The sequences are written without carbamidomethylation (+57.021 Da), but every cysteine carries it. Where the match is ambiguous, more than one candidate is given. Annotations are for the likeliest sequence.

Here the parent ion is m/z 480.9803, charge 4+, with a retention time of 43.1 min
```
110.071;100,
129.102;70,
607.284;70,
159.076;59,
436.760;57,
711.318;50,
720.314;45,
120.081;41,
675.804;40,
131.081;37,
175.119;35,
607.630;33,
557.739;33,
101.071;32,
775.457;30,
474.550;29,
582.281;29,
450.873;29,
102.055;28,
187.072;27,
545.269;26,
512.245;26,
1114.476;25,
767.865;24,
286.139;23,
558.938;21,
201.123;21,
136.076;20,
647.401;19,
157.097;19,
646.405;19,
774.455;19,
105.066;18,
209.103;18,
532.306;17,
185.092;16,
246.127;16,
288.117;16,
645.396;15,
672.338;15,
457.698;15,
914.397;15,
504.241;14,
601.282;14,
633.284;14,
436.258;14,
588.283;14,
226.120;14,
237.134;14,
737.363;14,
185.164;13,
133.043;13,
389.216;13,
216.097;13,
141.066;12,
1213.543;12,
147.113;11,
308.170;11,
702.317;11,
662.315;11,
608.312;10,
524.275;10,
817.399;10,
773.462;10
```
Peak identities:
175.119  y1 +R
389.216  y3 +VD
504.241  y4 +D
633.284  y5 +E
720.314  y6 +S
914.397  y8 +GH
457.698  y8 2+
1114.476  y10 +AE
557.739  y10 2+
1213.543  y11 +V
675.804  y12 2+ +H
450.873  y12 3+
711.318  y13 2+ +A
474.550  y13 3+
767.865  y14 2+ +I
512.245  y14 3+
817.399  y15 2+ +V
545.269  y15 3+
588.283  y16 3+ +E
159.076  b2 +TG
288.117  b3 +E
141.066  b2-H2O
131.081  a2
187.072  int(GE)
209.103  int(AH)
237.134  int(HV)
286.139  int(GEV)
308.170  int(AHV)
102.055  imm. E
110.071  imm. H
Proposed peptides:
  TGEVIAHVAEGHSEDVDR (99%)
PTMs: none
Chemical formula: C79H125N25O31
Theoretical neutral mass: 1919.8973 Da
Bond coverage: 13 of 17
Measured neutral mass: 1919.892 Da

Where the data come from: Proteolytic enzyme: trypsin. Mass spectrometer: Orbitrap Exploris 480. Fragmentation method: HCD.